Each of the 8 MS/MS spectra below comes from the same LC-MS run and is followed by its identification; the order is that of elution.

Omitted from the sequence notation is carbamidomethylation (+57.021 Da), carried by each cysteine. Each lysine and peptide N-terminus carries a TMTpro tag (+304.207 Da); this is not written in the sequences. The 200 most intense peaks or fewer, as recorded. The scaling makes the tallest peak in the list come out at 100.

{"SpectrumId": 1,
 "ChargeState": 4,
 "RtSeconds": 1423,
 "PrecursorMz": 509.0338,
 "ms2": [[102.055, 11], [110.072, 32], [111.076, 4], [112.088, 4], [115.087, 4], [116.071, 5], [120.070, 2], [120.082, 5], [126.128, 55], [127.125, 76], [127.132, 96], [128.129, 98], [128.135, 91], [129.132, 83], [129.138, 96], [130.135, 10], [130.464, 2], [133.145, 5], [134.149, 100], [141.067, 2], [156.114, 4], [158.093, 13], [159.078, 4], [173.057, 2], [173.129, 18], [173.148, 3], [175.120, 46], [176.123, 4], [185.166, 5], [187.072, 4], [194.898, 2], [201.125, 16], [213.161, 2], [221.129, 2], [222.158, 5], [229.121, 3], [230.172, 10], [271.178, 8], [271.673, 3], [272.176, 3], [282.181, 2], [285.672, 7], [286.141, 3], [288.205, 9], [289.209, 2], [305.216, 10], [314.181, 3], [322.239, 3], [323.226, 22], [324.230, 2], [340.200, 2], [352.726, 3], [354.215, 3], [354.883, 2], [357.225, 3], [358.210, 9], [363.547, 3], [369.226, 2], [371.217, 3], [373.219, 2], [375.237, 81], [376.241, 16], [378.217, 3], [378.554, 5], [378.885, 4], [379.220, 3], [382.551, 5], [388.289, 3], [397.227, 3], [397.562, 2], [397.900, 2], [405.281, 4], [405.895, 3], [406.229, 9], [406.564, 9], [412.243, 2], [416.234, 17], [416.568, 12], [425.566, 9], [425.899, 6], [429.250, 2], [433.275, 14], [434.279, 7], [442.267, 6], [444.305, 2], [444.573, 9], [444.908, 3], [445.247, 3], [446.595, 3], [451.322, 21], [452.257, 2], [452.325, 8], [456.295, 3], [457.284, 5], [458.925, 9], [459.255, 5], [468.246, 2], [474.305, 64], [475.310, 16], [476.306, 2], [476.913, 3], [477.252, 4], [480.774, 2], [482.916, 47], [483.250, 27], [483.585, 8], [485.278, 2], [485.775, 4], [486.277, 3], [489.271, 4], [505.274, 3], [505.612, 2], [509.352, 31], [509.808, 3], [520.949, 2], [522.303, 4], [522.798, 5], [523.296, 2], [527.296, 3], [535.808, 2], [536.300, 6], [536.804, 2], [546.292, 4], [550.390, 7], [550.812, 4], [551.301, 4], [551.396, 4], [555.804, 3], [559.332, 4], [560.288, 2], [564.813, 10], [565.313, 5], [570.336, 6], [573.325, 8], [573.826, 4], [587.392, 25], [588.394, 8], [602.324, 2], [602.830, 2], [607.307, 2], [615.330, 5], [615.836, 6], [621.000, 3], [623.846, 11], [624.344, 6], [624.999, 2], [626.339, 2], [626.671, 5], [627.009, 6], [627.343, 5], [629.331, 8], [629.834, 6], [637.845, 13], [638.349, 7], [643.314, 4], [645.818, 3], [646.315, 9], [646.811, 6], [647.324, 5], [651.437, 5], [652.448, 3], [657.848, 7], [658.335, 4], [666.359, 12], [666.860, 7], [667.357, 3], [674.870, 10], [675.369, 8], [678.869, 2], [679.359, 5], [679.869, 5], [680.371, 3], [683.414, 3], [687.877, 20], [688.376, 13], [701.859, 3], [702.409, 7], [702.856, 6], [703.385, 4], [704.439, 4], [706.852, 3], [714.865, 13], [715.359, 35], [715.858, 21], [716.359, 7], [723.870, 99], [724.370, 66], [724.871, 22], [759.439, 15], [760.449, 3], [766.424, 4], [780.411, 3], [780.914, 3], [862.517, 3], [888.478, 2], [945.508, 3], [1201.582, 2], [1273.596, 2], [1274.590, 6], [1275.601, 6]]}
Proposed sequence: RERPGSTGEGDLVSLR (99%)
Share of listed intensity explained: 72%; Taxon: Mus musculus
Peaks accounted for:
102.055,E immonium
112.088,R-NH3 immonium
126.128,reporter ion
127.125,reporter ion
127.132,reporter ion
128.129,reporter ion
128.135,reporter ion
129.132,reporter ion
129.138,reporter ion
130.135,reporter ion
133.145,reporter ion
134.149,reporter ion
141.067,int(TG-H2O)
158.093,y_1-NH3
159.078,int(TG)
173.057,int(GD)
173.129,int(SL-CO)
175.120,y_1
176.123,y_1 13C
185.166,int(LV-CO)
187.072,int(GE)
201.125,int(SL)
213.161,int(LV)
229.121,int(DL)
271.178,y_2-NH3
286.141,int(GDL)
288.205,y_2
289.209,y_2 13C
305.216,whole tag
357.225,y_3-H2O
358.210,y_3-NH3
363.547,b_7 3+
371.217,y_7-H2O 2+
375.237,y_3
376.241,y_3 13C
382.551,b_8 3+
425.566,b_9 3+
425.899,b_9 3+ 13C
444.573,b_10 3+
444.908,b_10 3+ 13C
456.295,y_4-H2O
457.284,y_4-NH3
474.305,y_4
475.310,y_4 13C
482.916,b_11 3+
483.250,b_11 3+ 13C
483.585,b_11 3+ 13C2
485.775,b_6-NH3 2+
486.277,b_6-NH3 2+ 13C
535.808,b_7-H2O 2+
536.300,b_7-NH3 2+
536.804,b_7-NH3 2+ 13C
564.813,b_8-NH3 2+
565.313,b_8-NH3 2+ 13C
573.325,b_8 2+
573.826,b_8 2+ 13C
587.392,y_5
588.394,y_5 13C
629.331,b_9-NH3 2+
629.834,b_9-NH3 2+ 13C
637.845,b_9 2+
638.349,b_9 2+ 13C
657.848,b_10-NH3 2+
666.359,b_10 2+
666.860,b_10 2+ 13C
667.357,b_10 2+ 13C2
714.865,b_11-H2O 2+
715.359,b_11-NH3 2+
715.858,b_11-NH3 2+ 13C
716.359,b_11-NH3 2+ 13C2
723.870,b_11 2+
724.370,b_11 2+ 13C
724.871,b_11 2+ 13C2
759.439,y_7
780.411,b_12 2+
780.914,b_12 2+ 13C
888.478,y_8
945.508,y_9

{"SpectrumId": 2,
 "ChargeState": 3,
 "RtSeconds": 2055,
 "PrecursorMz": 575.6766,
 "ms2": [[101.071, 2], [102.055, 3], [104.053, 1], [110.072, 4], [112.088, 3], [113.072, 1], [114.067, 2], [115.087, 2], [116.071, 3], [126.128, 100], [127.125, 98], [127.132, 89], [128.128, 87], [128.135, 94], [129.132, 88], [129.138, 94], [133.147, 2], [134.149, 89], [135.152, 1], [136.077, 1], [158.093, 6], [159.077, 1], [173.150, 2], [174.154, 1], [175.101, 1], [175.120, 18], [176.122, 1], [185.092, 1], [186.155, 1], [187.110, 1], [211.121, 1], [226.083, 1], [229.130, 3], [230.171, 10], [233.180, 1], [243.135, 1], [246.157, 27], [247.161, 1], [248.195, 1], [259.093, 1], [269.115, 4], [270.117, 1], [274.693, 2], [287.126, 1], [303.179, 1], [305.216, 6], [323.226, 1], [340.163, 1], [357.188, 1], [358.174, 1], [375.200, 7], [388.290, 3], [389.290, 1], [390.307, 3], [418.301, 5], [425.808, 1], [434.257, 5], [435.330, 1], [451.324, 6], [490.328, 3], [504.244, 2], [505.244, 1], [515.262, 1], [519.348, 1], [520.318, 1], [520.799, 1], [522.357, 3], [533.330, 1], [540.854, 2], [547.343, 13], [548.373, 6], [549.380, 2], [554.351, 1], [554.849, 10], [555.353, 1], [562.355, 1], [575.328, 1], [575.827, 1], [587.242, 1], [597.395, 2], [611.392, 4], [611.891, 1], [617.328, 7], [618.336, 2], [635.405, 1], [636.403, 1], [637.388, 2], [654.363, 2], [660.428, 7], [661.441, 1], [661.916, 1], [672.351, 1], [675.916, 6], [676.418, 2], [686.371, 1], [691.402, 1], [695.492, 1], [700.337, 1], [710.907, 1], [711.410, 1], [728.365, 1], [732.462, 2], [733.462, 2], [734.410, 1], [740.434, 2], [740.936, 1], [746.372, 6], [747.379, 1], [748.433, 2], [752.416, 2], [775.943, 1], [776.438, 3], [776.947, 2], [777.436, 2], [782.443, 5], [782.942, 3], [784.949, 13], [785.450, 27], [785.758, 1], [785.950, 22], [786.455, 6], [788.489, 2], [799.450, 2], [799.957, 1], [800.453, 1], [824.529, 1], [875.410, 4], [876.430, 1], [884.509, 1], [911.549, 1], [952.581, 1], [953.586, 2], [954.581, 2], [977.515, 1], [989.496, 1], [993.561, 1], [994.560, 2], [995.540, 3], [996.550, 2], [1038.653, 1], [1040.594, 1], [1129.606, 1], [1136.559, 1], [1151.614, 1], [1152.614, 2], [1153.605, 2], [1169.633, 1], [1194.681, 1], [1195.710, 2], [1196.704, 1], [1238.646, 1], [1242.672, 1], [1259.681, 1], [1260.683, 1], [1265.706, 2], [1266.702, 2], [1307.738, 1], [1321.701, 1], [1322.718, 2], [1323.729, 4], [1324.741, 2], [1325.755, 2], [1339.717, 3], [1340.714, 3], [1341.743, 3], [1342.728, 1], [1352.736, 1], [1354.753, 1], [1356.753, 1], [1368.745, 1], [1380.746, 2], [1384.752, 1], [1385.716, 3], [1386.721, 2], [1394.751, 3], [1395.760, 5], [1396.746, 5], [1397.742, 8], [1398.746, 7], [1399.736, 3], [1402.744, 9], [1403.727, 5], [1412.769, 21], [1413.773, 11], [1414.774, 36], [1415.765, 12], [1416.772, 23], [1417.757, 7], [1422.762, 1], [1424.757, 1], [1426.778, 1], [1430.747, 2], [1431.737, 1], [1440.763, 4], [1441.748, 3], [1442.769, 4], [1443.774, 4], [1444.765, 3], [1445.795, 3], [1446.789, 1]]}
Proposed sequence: LKEELEEAR (99%)
Share of listed intensity explained: 65%; Taxon: Mus musculus
Peaks accounted for:
102.055,E immonium
112.088,R-NH3 immonium
126.128,reporter ion
127.125,reporter ion
127.132,reporter ion
128.128,reporter ion
128.135,reporter ion
129.132,reporter ion
129.138,reporter ion
133.147,reporter ion
134.149,reporter ion
135.152,reporter ion
158.093,y_1-NH3
175.120,y_1
176.122,y_1 13C
229.130,y_2-NH3
246.157,y_2
247.161,y_2 13C
305.216,whole tag
357.188,y_3-H2O
358.174,y_3-NH3
375.200,y_3
390.307,a_1
418.301,b_1
425.808,b_2 2+
490.328,b_3 2+
504.244,y_4
505.244,y_4 13C
554.849,b_4 2+
555.353,b_4 2+ 13C
611.392,b_5 2+
611.891,b_5 2+ 13C
617.328,y_5
618.336,y_5 13C
654.363,y_8 2+
675.916,b_6 2+
676.418,b_6 2+ 13C
691.402,int(KEE)
728.365,y_6-H2O
740.434,b_7 2+
740.936,b_7 2+ 13C
746.372,y_6
747.379,y_6 13C
875.410,y_7
Probably co-isolated: ELLQNADDAK, charge 3, m/z 575.66; its peaks: y_1 451.324, y_2 522.357, b_2 547.343, y_3 637.388, b_3 660.428, y_4 752.416, b_4 788.489

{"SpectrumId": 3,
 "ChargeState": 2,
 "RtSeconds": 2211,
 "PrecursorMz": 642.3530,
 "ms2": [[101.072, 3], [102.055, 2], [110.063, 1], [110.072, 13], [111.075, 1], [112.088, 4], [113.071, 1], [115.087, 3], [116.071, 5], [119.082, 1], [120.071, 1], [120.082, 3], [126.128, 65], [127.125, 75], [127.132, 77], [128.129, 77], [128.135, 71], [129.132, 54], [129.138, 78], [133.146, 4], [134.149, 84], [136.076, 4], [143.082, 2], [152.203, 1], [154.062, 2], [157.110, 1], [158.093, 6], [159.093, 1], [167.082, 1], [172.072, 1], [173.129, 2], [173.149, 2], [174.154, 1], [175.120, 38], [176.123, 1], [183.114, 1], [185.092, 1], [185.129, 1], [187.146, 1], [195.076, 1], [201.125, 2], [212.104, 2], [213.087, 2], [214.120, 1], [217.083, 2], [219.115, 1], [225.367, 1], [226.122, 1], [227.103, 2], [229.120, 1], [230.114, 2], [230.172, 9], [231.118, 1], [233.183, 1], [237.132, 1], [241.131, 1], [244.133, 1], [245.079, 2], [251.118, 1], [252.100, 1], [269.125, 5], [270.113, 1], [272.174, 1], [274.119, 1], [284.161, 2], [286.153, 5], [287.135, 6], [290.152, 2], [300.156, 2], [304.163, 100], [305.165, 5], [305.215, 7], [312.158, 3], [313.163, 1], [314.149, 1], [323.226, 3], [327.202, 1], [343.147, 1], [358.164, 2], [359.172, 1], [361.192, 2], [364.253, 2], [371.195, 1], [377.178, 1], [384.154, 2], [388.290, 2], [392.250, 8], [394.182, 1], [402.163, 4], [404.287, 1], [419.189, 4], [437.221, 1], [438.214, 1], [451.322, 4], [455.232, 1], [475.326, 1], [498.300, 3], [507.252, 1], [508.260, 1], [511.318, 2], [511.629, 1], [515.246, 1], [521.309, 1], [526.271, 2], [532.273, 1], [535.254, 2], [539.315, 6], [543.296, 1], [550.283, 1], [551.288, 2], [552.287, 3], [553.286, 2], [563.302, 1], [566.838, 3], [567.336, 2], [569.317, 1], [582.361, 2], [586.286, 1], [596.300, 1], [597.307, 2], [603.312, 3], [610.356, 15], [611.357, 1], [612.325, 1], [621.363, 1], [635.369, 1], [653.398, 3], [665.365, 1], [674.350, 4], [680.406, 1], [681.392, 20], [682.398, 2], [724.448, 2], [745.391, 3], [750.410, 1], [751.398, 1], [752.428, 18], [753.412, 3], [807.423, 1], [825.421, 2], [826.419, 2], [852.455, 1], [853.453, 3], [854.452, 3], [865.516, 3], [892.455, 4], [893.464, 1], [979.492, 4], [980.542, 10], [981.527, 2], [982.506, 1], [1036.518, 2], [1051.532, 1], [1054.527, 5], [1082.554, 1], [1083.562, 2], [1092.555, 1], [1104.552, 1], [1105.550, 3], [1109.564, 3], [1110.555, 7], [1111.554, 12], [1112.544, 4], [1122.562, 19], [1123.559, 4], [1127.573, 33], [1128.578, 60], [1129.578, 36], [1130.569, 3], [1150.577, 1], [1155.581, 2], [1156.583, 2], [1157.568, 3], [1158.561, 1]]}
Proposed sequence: SFAAALDER (99%)
Share of listed intensity explained: 71%; Taxon: Mus musculus
Peaks accounted for:
102.055,E immonium
112.088,R-NH3 immonium
115.087,int(AA-CO)
120.082,F immonium
126.128,reporter ion
127.125,reporter ion
127.132,reporter ion
128.129,reporter ion
128.135,reporter ion
129.132,reporter ion
129.138,reporter ion
133.146,reporter ion
134.149,reporter ion
143.082,int(AA)
157.110,y_1-H2O
158.093,y_1-NH3
175.120,y_1
176.123,y_1 13C
185.129,int(AL)
201.125,int(LD-CO)
214.120,int(AAA)
217.083,int(DE-CO)
219.115,int(FA)
229.120,int(LD)
245.079,int(DE)
286.153,y_2-H2O
287.135,y_2-NH3
290.152,int(FAA)
300.156,int(ALD)
304.163,y_2
305.165,y_2 13C
305.215,whole tag
327.202,int(AAAL)
358.164,int(LDE)
364.253,a_1
371.195,int(AALD)
392.250,b_1
402.163,y_3-NH3
419.189,y_3
438.214,y_8-NH3 2+
511.318,a_2
515.246,y_4-NH3
521.309,b_2-H2O
532.273,y_4
539.315,b_2
582.361,a_3
586.286,y_5-NH3
603.312,y_5
610.356,b_3
611.357,b_3 13C
653.398,a_4
674.350,y_6
681.392,b_4
682.398,b_4 13C
745.391,y_7
752.428,b_5
865.516,b_6
892.455,y_8
893.464,y_8 13C
980.542,b_7

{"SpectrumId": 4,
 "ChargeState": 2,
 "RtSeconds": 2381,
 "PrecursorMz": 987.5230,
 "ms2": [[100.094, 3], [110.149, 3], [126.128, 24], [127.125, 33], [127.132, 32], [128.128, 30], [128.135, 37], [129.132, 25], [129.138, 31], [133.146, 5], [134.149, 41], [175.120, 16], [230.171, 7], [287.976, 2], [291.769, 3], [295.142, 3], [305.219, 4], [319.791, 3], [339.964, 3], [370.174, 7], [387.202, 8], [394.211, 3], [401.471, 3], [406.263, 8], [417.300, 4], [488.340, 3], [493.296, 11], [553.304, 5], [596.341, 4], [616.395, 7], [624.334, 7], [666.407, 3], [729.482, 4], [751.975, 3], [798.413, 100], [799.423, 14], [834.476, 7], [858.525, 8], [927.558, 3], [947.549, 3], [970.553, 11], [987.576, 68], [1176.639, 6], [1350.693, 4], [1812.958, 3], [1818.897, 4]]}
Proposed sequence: TSMPLLNDPQSVPDR (99%)
Share of listed intensity explained: 74%; Taxon: Mus musculus
Peaks accounted for:
126.128,reporter ion
127.125,reporter ion
127.132,reporter ion
128.128,reporter ion
128.135,reporter ion
129.132,reporter ion
129.138,reporter ion
133.146,reporter ion
134.149,reporter ion
175.120,y_1
370.174,y_3-NH3
387.202,y_3
406.263,b_1
493.296,b_2
553.304,int(PLLND)
596.341,a_3
624.334,b_3
798.413,y_7
799.423,y_7 13C
834.476,b_5
947.549,b_6
1176.639,b_8
1350.693,y_12

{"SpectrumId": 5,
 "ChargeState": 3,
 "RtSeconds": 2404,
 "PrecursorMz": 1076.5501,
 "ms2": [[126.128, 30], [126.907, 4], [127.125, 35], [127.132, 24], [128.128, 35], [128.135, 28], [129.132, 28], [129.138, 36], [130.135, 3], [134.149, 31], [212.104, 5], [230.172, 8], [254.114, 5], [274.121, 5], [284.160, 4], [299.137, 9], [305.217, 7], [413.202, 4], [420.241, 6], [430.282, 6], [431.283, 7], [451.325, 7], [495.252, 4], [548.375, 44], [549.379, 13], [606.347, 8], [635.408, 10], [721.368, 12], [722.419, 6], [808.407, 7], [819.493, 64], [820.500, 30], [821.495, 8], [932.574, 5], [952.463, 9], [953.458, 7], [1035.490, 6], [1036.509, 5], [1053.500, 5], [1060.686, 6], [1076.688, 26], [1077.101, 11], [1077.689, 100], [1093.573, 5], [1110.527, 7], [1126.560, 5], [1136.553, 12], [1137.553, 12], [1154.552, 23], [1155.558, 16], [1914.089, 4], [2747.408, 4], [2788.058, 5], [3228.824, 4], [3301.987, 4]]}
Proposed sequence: DSVDSGSTTPNSPVSESALCIPSSPK (90%)
Share of listed intensity explained: 71%; Taxon: Mus musculus
Peaks accounted for:
126.128,reporter ion
127.125,reporter ion
127.132,reporter ion
128.128,reporter ion
128.135,reporter ion
129.132,reporter ion
129.138,reporter ion
130.135,reporter ion
134.149,reporter ion
212.104,int(PN)
274.121,int(LC)
284.160,int(SPV)
299.137,int(PNS)
305.217,whole tag
413.202,int(PVSE)
420.241,b_1
451.325,y_1
548.375,y_2
549.379,y_2 13C
606.347,b_3
635.408,y_3
721.368,b_4
808.407,b_5
819.493,y_5
820.500,y_5 13C
932.574,y_6
952.463,b_7
1035.490,b_8-H2O
1053.500,b_8
1126.560,a_9
1136.553,b_9-H2O
1137.553,b_9-H2O 13C
1154.552,b_9
1155.558,b_9 13C

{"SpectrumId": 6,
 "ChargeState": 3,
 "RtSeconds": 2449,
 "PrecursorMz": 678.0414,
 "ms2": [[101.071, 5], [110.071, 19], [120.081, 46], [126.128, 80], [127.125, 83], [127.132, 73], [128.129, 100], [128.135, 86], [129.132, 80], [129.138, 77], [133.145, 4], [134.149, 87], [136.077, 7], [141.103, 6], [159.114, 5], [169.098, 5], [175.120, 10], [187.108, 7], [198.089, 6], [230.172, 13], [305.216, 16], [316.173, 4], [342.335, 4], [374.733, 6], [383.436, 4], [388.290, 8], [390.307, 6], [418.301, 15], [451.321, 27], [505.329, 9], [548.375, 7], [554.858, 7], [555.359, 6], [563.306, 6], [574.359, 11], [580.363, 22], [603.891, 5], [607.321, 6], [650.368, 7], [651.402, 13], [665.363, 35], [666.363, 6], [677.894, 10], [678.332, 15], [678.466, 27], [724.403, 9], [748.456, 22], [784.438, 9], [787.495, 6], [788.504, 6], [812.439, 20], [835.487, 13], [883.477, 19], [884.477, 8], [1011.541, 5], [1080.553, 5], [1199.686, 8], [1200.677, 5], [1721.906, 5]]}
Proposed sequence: LSCFAQSVSPAEK (99%)
Share of listed intensity explained: 82%; Taxon: Mus musculus
Peaks accounted for:
101.071,Q immonium
120.081,F immonium
126.128,reporter ion
127.125,reporter ion
127.132,reporter ion
128.129,reporter ion
128.135,reporter ion
129.132,reporter ion
129.138,reporter ion
133.145,reporter ion
134.149,reporter ion
141.103,int(PA-CO)
159.114,int(SV-CO)
169.098,int(PA)
187.108,int(SV)
305.216,whole tag
374.733,y_4 2+
390.307,a_1
418.301,b_1
451.321,y_1
505.329,b_2
580.363,y_2
651.402,y_3
665.363,b_3
666.363,b_3 13C
748.456,y_4
784.438,a_4
812.439,b_4
835.487,y_5
883.477,b_5
884.477,b_5 13C
1011.541,b_6
1080.553,b_7-H2O

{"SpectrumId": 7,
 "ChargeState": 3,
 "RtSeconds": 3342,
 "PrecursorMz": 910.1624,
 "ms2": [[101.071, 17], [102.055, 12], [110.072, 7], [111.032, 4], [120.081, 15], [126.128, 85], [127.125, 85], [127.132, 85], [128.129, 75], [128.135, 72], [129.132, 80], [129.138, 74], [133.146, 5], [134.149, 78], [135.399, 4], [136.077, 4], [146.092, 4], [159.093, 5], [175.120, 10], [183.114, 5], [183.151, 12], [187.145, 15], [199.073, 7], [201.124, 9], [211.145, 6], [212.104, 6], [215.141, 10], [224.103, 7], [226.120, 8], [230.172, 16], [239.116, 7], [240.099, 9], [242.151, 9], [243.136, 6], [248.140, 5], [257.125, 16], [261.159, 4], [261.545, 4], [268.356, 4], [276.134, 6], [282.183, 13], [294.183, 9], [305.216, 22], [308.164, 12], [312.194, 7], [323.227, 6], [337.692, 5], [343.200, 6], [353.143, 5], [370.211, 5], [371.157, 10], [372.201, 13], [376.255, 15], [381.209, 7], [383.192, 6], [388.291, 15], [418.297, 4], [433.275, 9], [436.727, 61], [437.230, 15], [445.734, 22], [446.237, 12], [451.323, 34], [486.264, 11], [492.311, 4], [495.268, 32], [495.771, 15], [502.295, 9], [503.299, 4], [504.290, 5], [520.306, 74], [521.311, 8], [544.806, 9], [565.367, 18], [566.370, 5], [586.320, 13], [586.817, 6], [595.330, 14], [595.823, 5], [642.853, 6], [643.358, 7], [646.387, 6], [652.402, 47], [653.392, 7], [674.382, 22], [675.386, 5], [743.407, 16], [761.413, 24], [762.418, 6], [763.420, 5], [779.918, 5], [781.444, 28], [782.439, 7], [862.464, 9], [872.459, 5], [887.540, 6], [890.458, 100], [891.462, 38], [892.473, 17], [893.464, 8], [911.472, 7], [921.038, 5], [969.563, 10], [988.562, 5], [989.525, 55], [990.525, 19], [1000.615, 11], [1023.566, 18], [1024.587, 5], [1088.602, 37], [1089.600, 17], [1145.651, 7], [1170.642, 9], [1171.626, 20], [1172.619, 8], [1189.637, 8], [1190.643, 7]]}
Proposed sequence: AGSPGSEVVTLQQFLEESNK (99%)
Share of listed intensity explained: 74%; Taxon: Mus musculus
Peaks accounted for:
101.071,Q immonium
102.055,E immonium
120.081,F immonium
126.128,reporter ion
127.125,reporter ion
127.132,reporter ion
128.129,reporter ion
128.135,reporter ion
129.132,reporter ion
129.138,reporter ion
133.146,reporter ion
134.149,reporter ion
183.114,int(VT-H2O)
187.145,int(TL-CO)
201.124,int(VT)
215.141,int(TL)
242.151,int(LQ)
243.136,int(LE)
248.140,int(QF-CO)
257.125,int(QQ)
261.159,int(FL)
276.134,int(QF)
305.216,whole tag
343.200,int(TLQ)
370.211,int(LQQ)
371.157,int(PGSE)
376.255,b_1
433.275,b_2
451.323,y_1
492.311,a_3
502.295,b_3-H2O
503.299,b_3-H2O 13C
520.306,b_3
521.311,b_3 13C
565.367,y_2
566.370,y_2 13C
646.387,a_5
652.402,y_3
674.382,b_5
675.386,b_5 13C
743.407,b_6-H2O
761.413,b_6
762.418,b_6 13C
763.420,b_6 13C2
781.444,y_4
862.464,a_7
872.459,b_7-H2O
890.458,b_7
891.462,b_7 13C
892.473,b_7 13C2
893.464,y_5-NH3
989.525,b_8
990.525,b_8 13C
1023.566,y_6
1088.602,b_9
1089.600,b_9 13C
1170.642,y_7
1171.626,b_10-H2O
1189.637,b_10
1190.643,b_10 13C

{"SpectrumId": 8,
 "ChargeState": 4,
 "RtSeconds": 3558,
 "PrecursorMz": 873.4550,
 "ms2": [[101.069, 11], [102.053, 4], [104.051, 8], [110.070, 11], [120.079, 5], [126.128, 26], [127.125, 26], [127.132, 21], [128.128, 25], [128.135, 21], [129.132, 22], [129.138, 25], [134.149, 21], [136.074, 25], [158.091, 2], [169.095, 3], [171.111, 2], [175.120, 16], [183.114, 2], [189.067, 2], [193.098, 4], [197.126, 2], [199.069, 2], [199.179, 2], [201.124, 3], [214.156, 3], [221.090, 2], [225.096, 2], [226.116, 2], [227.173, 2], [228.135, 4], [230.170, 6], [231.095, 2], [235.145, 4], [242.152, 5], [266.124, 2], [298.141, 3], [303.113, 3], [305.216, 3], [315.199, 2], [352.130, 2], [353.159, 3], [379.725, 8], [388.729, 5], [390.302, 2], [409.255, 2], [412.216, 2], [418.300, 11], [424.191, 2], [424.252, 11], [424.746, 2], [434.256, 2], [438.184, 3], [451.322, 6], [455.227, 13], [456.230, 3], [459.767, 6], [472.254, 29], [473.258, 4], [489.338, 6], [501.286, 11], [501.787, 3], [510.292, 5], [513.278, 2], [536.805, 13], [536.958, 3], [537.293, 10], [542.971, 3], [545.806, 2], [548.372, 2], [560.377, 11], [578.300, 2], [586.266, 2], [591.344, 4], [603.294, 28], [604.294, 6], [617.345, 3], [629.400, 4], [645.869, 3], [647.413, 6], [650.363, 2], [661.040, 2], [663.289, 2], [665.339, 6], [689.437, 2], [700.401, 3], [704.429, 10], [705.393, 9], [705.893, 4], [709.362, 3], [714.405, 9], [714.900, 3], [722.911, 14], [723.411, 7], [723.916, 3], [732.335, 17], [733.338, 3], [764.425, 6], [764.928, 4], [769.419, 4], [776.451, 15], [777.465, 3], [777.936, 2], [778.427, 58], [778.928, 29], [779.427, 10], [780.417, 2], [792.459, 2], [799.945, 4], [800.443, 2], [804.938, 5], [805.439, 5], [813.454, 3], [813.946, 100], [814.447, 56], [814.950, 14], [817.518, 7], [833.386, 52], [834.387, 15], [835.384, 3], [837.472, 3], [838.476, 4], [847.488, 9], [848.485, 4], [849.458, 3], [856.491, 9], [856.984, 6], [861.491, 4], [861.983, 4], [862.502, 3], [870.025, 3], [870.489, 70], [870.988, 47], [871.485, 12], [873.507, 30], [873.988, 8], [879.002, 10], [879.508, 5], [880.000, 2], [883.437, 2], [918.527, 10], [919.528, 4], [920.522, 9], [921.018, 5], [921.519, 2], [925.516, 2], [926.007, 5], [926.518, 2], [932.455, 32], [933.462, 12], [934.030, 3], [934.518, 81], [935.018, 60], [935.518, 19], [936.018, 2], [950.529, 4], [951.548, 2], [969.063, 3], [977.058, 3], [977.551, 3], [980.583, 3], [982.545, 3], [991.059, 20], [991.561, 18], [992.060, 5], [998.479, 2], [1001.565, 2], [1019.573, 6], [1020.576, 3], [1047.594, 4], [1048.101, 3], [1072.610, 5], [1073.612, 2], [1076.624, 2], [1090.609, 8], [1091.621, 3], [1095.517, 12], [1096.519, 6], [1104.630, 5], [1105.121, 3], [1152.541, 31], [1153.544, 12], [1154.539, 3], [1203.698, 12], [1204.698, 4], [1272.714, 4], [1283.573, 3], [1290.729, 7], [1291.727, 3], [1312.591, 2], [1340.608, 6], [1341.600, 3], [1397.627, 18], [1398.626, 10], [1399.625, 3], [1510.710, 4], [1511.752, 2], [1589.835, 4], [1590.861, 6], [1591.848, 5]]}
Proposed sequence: LAASEAATAISHQAIQILGGMGYVTEMPAER (99%)
Share of listed intensity explained: 76%; Taxon: Mus musculus
Peaks accounted for:
104.051,M immonium
110.070,H immonium
126.128,reporter ion
127.125,reporter ion
127.132,reporter ion
128.128,reporter ion
128.135,reporter ion
129.132,reporter ion
129.138,reporter ion
134.149,reporter ion
136.074,Y immonium
158.091,y_1-NH3
175.120,y_1
183.114,int(IS-H2O)
201.124,int(IS)
214.156,int(IQ-CO)
228.135,int(LGG)
242.152,int(IQ)
266.124,int(HQ)
298.141,int(PAE)
303.113,int(GGMG)
305.216,whole tag
353.159,int(SHQ)
390.302,a_1
418.300,b_1
455.227,y_4-NH3
456.230,y_4-NH3 13C
472.254,y_4
473.258,y_4 13C
489.338,b_2
560.377,b_3
586.266,y_5-NH3
603.294,y_5
604.294,y_5 13C
629.400,b_4-H2O
647.413,b_4
705.393,b_12-H2O 2+
705.893,b_12-H2O 2+ 13C
732.335,y_6
733.338,y_6 13C
769.419,b_13-H2O 2+
776.451,b_5
778.427,b_13 2+
778.928,b_13 2+ 13C
779.427,b_13 2+ 13C2
804.938,b_14-H2O 2+
805.439,b_14-NH3 2+
813.946,b_14 2+
814.447,b_14 2+ 13C
814.950,b_14 2+ 13C2
833.386,y_7
834.387,y_7 13C
835.384,y_7 13C2
847.488,b_6
848.485,b_6 13C
861.983,b_15-NH3 2+
870.489,b_15 2+
870.988,b_15 2+ 13C
871.485,b_15 2+ 13C2
918.527,b_7
919.528,b_7 13C
925.516,b_16-H2O 2+
926.007,b_16-NH3 2+
932.455,y_8
933.462,y_8 13C
934.518,b_16 2+
935.018,b_16 2+ 13C
935.518,b_16 2+ 13C2
936.018,b_16 2+ 13C3
982.545,b_17-NH3 2+
991.059,b_17 2+
991.561,b_17 2+ 13C
992.060,b_17 2+ 13C2
1001.565,b_8-H2O
1019.573,b_8
1020.576,b_8 13C
1047.594,b_18 2+
1048.101,b_18 2+ 13C
1072.610,b_9-H2O
1073.612,b_9-H2O 13C
1090.609,b_9
1091.621,b_9 13C
1095.517,y_9
1096.519,y_9 13C
1104.630,b_20 2+
1152.541,y_10
1153.544,y_10 13C
1154.539,y_10 13C2
1203.698,b_10
1204.698,b_10 13C
1272.714,b_11-H2O
1283.573,y_11
1290.729,b_11
1291.727,b_11 13C
1340.608,y_12
1341.600,y_12 13C
1397.627,y_13
1398.626,y_13 13C
1399.625,y_13 13C2
1510.710,y_14
Probably co-isolated: GTGALIYVIDAQDDYMEALTR, charge 3, m/z 873.79; its peaks: b_4 591.344, b_5 704.429, b_6 817.518, y_7 883.437, b_7 980.583, y_11 1312.591

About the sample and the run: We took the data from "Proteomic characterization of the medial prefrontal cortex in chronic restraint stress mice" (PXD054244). The biological material was derived from Mus musculus. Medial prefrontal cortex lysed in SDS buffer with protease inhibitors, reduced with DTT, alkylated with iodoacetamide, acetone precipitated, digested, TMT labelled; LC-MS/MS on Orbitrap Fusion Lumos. Sample conditions: material: medial prefrontal cortex. Proteins were digested with trypsin. The data come from Orbitrap Fusion Lumos.